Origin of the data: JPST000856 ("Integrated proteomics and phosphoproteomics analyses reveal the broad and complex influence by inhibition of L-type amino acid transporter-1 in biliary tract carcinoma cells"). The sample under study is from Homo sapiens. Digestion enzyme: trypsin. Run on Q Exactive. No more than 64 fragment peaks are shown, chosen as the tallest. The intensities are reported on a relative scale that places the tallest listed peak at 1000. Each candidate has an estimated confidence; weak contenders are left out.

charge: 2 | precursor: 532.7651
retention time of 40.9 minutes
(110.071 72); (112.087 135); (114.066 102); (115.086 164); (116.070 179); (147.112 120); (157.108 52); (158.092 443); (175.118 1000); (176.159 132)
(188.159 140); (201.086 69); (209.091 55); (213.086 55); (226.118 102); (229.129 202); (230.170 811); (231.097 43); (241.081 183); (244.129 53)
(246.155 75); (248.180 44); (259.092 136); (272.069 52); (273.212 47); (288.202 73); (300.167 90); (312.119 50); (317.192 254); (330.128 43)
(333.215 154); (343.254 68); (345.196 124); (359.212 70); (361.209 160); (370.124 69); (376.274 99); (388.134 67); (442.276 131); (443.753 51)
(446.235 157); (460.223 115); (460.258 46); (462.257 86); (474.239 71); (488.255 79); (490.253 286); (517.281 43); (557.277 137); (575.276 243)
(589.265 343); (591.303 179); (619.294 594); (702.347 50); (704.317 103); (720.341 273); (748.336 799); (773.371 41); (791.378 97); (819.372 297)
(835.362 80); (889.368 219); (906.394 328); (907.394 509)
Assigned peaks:
175.118 y1+ +R
246.155 y2+ +A
317.192 y3+ +A
446.235 y4+ +E
575.276 y5+ +E
704.317 y6+ +E
361.209 b1+ +(tmt)-M
490.253 b2+ +E
619.294 b3+ +E
748.336 b4+ +E
819.372 b5+ +A
157.108 y1-H2O+
158.092 y1-NH3+
229.129 y2-NH3+
300.167 y3-NH3+
333.215 a1+
462.257 a2+
591.303 a3+
720.341 a4+
791.378 a5+
201.086 internal-EA
231.097 internal-EE-CO
241.081 internal-EE-H2O
259.092 internal-EE
312.119 internal-EEA-H2O
330.128 internal-EEA
370.124 internal-EEE-H2O
388.134 internal-EEE
112.087 imm(R-NH3)
230.170 whole tag
Leading candidate: (tmt)-MEEEAAR
Certainty: 99%
Competing matches: none close
Modifications: a TMT 6/10/11-plex tag on the N-terminus | Formula: C40[13C]4H74N11[15N]O16S | Precursor mass error: -1.4 ppm | Protein: GRB10-interacting GYF protein 2 (GIGYF2, Q6Y7W6) | Position in protein: 868-874 | Residues the ladder does not order: none